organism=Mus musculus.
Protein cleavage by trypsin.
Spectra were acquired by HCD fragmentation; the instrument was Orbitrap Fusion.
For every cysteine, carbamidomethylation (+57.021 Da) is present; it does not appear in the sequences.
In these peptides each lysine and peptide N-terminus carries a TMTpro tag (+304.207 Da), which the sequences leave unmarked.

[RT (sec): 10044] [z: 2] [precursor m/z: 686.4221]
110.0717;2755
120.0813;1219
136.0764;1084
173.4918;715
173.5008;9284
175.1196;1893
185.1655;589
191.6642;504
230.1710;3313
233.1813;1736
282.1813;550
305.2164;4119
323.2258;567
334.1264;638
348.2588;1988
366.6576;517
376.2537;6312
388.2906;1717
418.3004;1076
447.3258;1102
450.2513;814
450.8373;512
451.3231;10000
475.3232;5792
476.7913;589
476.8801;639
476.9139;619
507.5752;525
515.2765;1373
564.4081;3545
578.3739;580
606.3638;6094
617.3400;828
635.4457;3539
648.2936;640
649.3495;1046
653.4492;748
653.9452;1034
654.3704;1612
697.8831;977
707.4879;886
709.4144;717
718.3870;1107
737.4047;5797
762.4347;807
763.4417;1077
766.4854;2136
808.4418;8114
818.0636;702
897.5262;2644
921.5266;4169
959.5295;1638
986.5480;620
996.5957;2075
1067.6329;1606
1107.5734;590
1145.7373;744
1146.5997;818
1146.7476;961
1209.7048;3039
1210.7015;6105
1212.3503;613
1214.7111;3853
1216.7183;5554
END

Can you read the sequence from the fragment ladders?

The precursor at m/z 686.4221 with charge 2+ has a neutral mass of 1370.830 Da.

From the C-terminus, the y series, with water plus one proton (19.018) as its origin:
y1 451.3231: +432.3053 = K(+304.21)
y2 564.4081: +113.0850 = L/I
y3 635.4457: +71.0376 = A
y4 766.4854: +131.0397 = M
y5 897.5262: +131.0408 = M
y6 996.5957: +99.0695 = V
Delta mass, final y ion to intact peptide (MH+): 375.24 = A with the terminal +304.21

Here is the b series, read from the N-terminus and starting from a proton (1.007):
b1 376.2537: +375.2464 = A with the terminal +304.21
b2 475.3232: +99.0695 = V
b3 606.3638: +131.0406 = M
b4 737.4047: +131.0409 = M
b5 808.4418: +71.0371 = A
b6 921.5266: +113.0848 = L/I
Mass difference, last b ion to MH+ minus H2O: 432.30 = K(+304.21)

The peptide AVMMAIK is the match, with a theoretical mass of 1370.827 Da. Note that the steps do not separate L from I.

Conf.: 99%
Labelled peaks: 305.2164 -> intact tag; 334.1264 -> internal MMA; 348.2588 -> a1; 376.2537 -> b1; 447.3258 -> a2; 451.3231 -> y1; 475.3232 -> b2; 564.4081 -> y2; 578.3739 -> a3; 606.3638 -> b3; 635.4457 -> y3; 709.4144 -> a4; 737.4047 -> b4; 766.4854 -> y4; 808.4418 -> b5; 897.5262 -> y5; 921.5266 -> b6; 996.5957 -> y6